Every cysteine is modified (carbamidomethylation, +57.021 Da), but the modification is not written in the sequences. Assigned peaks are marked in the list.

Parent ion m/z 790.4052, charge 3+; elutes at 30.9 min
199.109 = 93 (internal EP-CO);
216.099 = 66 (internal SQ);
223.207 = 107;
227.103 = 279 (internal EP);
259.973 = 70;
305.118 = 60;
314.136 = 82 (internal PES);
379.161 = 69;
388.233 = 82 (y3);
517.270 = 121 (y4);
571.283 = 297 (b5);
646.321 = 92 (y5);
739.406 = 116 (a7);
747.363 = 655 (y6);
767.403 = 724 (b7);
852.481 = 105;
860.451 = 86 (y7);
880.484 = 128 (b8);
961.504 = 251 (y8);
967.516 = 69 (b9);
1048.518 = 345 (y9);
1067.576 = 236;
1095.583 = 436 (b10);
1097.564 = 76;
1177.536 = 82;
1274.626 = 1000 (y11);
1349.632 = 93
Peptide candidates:
1. VRGEEPVLSQPESTITEENVR, probability 0.99
Modifications: none; Molecular formula: C99H165N29O38; Theoretical neutral mass: 2368.1870 Da; Error: +2.8 ppm; Intensity explained: 85%; Backbone bonds with an ion: 12 of 20; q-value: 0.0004; Neutral mass: 2368.194 Da; Order taken from the database: V1-E5, P6-V7, P11-E12, N19-R21

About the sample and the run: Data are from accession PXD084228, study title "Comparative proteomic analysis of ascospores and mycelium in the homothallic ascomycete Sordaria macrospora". The sample is from Sordaria macrospora. Conditions of this sample: genotype: wild type; medium: SWG medium. Digest: trypsin. The instrument was Q Exactive HF, and the fragmentation method was HCD.